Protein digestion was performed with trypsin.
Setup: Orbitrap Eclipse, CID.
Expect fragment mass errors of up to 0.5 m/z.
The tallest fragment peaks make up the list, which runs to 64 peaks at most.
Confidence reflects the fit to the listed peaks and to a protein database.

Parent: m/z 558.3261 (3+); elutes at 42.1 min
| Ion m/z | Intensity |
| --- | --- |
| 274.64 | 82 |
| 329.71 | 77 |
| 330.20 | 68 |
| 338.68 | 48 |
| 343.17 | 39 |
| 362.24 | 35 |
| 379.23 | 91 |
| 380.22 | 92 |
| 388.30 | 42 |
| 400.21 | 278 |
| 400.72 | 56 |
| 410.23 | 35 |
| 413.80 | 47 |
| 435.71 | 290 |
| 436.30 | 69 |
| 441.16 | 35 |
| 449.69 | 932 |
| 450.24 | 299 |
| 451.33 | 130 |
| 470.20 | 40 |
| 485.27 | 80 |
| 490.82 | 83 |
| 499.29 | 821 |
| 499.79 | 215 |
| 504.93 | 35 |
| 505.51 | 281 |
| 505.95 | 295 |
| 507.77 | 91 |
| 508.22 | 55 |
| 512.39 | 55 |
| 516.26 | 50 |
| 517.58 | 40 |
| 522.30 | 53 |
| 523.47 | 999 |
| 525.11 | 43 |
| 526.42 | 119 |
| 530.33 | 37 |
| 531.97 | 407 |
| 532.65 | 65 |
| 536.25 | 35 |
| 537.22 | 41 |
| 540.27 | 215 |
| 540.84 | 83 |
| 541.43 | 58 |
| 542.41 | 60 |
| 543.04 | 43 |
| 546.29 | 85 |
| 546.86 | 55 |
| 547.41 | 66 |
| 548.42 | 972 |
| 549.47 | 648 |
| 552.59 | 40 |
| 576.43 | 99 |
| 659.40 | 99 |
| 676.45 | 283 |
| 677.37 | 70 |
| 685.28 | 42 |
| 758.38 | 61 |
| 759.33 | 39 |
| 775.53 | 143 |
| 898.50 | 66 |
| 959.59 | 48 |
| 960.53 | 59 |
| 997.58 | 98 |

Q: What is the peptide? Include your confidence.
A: [+304.2071]-HDQNVVQPK[+304.2071]
Conf.: near certain
Other candidates: none

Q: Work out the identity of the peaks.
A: 274.64 (y2^2) | 343.17 (b3^2) | 388.30 (y4^2) | 400.21 (b4^2) | 449.69 (b5^2) | 451.33 (y1) | 499.29 (b6^2) | 548.42 (y2) | 659.40 (y3-NH3) | 676.45 (y3) | 677.37 (y3 isotope) | 775.53 (y4) | 898.50 (b5) | 997.58 (b6)